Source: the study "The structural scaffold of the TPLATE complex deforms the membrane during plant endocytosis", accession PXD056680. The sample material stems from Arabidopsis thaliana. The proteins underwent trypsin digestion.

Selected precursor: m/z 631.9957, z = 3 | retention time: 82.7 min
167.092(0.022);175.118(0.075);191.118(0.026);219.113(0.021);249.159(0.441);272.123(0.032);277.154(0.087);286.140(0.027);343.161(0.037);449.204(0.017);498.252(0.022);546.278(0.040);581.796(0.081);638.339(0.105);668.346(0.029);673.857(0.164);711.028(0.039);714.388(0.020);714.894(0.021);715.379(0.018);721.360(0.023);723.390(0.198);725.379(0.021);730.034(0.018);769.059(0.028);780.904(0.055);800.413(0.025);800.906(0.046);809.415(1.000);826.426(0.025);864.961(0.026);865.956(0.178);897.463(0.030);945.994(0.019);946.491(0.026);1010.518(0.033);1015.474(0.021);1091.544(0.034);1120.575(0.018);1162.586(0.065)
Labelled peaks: {"y1": 175.12, "y3": 498.25, "y6": 725.38, "y7": 826.43, "y8": 897.46, "y9": 1091.54, "y9^2": 546.28, "y10": 1162.59, "y10^2": 581.80, "y11^2": 638.34, "y12^2": 673.86, "y13^2": 723.39, "y14^2": 780.90, "y15^2": 809.42, "y16^2": 865.96, "b2": 277.15, "b4": 449.20, "y15-H2O^2": 800.41, "y15-NH3^2": 800.91, "a2": 249.16, "internal GDV": 272.12, "internal LGD": 286.14, "internal GDVA": 343.16}
Likeliest peptide: YLGDVAIAH(+57.02)ATGAVWHR
Reliability: fairly confident, 90%
PTMs: carbamidomethylation on H9
Formula: C86H128N26O23
Calculated monoisotopic mass: 1892.9646 Da
Error: +0.4 ppm
Share of listed intensity explained: 87%
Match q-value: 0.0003
Precursor neutral mass: 1892.965 Da
Order not fixed by the main ion series: G12-V14, W15-H16